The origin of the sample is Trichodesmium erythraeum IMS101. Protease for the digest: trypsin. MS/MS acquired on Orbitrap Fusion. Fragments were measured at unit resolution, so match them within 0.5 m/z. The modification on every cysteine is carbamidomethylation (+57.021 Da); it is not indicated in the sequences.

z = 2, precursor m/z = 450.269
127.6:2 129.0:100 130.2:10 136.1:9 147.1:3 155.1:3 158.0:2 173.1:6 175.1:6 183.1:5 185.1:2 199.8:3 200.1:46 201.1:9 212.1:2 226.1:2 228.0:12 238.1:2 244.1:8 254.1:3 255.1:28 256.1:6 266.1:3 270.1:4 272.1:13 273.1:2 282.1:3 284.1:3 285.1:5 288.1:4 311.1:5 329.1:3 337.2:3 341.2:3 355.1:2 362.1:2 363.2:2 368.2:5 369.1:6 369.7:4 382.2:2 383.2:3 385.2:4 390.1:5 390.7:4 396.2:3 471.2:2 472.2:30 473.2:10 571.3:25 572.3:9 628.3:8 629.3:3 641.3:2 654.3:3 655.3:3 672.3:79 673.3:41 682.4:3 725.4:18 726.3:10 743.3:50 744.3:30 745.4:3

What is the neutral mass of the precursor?
Take the m/z, subtract 1.00728, multiply what remains by 2, and you get 898.523 Da.

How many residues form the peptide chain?
Length: 8 residues.

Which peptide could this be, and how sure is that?
1. SIKIEGPR, probability 95%

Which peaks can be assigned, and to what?
158.0  y1-NH3
173.1  a2
175.1  y1
183.1  b2-H2O
201.1  b2
254.1  y2-H2O
255.1  y2-NH3
272.1  y2
571.3  y5 or b5
628.3  b6
629.3  b6 13C
682.4  y6-NH3
725.4  b7
726.3  b7 13C

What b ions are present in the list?
b2, b6 and b7.